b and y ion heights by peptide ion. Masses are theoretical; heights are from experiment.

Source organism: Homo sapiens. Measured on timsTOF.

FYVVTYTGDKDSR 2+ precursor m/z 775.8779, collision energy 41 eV
262.151/32.5 [y2]
311.139/100.0 [b2]
410.207/31.9 [b3]
505.273/90.2 [y4]
509.276/17.8 [b4]
610.324/32.5 [b5]
620.300/31.3 [y5]
677.321/41.1 [y6]
778.369/65.0 [y7]
941.432/87.1 [y8]
1042.480/49.7 [y9]
1141.548/25.1 [y10]
1240.617/33.1 [y11]

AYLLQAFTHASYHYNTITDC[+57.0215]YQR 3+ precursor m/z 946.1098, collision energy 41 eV
235.108/51.3 [b2]
348.192/51.3 [b3]
461.276/18.0 [b4]
466.241/24.0 [y3]
589.334/44.7 [b5]
626.271/28.7 [y4]
660.372/31.3 [b6]
735.825/39.3 [y11²⁺]
752.373/13.3 [b13²⁺]
807.440/52.7 [b7]
833.904/54.0 [b14²⁺]
890.926/56.7 [b15²⁺]
896.391/59.3 [y14²⁺]
941.450/41.3 [b16²⁺]
955.430/14.0 [y7]
1056.478/37.3 [y8]
1088.979/36.7 [y17²⁺]
1124.497/38.7 [y18²⁺]
1170.521/49.3 [y9]
1188.527/40.7 [y19²⁺]
1245.069/100.0 [y20²⁺]
1333.584/21.3 [y10]
1366.679/31.3 [b12]

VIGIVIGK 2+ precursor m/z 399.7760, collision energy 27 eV
270.181/15.1 [b3]
317.218/100.0 [y3]
383.265/41.7 [b4]
586.392/70.5 [y6]
699.476/88.5 [y7]

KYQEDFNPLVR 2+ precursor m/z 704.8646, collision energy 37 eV
387.271/39.0 [y3]
420.224/44.5 [b3]
484.324/100.0 [y4]
549.267/37.4 [b4]
598.367/48.3 [y5]
664.294/20.9 [b5]
745.436/73.1 [y6]
811.362/24.2 [b6]
860.462/24.2 [y7]
925.405/34.1 [b7]
989.505/72.0 [y8]
1117.564/33.0 [y9]
1234.610/27.5 [b10]
1280.627/39.0 [y10]

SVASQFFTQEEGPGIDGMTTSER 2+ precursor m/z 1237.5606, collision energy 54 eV
304.162/43.4 [y2]
345.177/45.1 [b4]
391.194/97.4 [y3]
473.235/80.5 [b5]
492.241/42.5 [y4]
593.289/100.0 [y5]
620.304/34.5 [b6]
724.329/73.4 [y6]
767.372/76.1 [b7]
781.351/78.8 [y7]
868.420/31.9 [b8]
896.378/75.2 [y8]
996.479/40.7 [b9]
1066.483/72.6 [y10]
1163.536/40.7 [y11]
1220.558/43.4 [y12]
1254.564/73.4 [b11]
1311.585/47.8 [b12]
1349.600/28.3 [y13]
1478.643/75.2 [y14]
1578.743/48.7 [b15]
1606.701/25.7 [y15]

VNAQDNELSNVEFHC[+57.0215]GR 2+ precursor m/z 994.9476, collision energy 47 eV
232.140/93.3 [y2]
392.171/98.9 [y3]
528.241/68.6 [b5]
529.230/100.0 [y4]
642.284/85.4 [b6]
676.298/27.0 [y5]
771.327/86.5 [b7]
805.341/49.4 [y6]
904.409/55.1 [y7]
1018.452/56.2 [y8]
1085.486/100.0 [b10]
1105.484/75.3 [y9]

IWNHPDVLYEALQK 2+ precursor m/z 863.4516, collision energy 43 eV
275.171/17.9 [y2]
414.214/55.4 [b3]
459.293/60.3 [y4]
551.273/14.1 [b4]
588.335/35.3 [y5]
751.398/4.9 [y6]
763.352/26.6 [b6]
862.421/26.6 [b7]
864.483/34.2 [y7]
975.505/24.5 [b8]
1078.578/100.0 [y9]
1138.568/45.7 [b9]
1175.631/9.8 [y10]
1267.611/29.3 [b10]
1451.732/34.8 [b12]

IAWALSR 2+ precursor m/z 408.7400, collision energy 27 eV
262.151/6.8 [y2]
371.208/6.3 [b3]
375.235/30.3 [y3]
442.245/9.2 [b4]
446.272/66.3 [y4]
632.352/77.0 [y5]
703.389/100.0 [y6]